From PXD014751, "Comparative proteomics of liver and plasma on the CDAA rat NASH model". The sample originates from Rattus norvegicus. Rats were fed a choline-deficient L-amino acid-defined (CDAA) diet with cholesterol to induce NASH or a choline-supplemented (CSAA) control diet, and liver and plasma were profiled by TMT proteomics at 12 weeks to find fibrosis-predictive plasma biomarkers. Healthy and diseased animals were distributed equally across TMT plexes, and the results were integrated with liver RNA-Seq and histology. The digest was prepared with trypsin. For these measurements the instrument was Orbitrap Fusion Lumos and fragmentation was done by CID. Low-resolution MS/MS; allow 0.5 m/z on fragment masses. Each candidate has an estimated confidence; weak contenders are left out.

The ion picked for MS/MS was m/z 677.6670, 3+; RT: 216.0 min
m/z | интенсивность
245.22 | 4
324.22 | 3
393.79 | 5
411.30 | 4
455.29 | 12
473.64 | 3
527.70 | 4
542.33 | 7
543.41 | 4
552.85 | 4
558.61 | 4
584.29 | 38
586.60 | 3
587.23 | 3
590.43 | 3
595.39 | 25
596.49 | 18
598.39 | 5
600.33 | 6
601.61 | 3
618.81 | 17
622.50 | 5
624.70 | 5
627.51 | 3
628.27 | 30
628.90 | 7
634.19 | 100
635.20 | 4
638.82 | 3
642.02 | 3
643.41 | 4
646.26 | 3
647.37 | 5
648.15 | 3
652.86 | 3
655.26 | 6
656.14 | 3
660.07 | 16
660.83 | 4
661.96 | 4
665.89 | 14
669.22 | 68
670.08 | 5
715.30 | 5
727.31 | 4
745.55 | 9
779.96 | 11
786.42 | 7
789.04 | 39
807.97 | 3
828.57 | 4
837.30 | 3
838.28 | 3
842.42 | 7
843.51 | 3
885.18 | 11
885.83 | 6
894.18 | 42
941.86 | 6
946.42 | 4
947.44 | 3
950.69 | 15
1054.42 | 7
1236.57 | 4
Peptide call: [+229.1629]-GVDVDAC[+57.0215]NEDGQSPLLL (prob. 90%)
Molecular formula: C82[13C]4H140N21[15N]O32S
Calculated monoisotopic mass: 2029.9829 Da
Explained intensity: 32%
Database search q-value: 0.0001
Precursor neutral mass: 2029.979 Da
Termini: one end was not made by the enzyme
Residues whose order the peaks leave open: G1-V4, N8-E9, G11-Q12
Annotation:
245.22 → y2+
455.29 → y4+
542.33 → y5+
595.39 → b9++
600.33 → b4+
652.86 → b10++
715.30 → b5+
727.31 → y7+
745.55 → b12++
779.96 → b13-H2O++
786.42 → b6+
789.04 → b13++
837.30 → b14++
842.42 → y8+
843.51 → y8+ isotope
885.18 → b15-H2O++
894.18 → b15++
946.42 → b7+
950.69 → b16++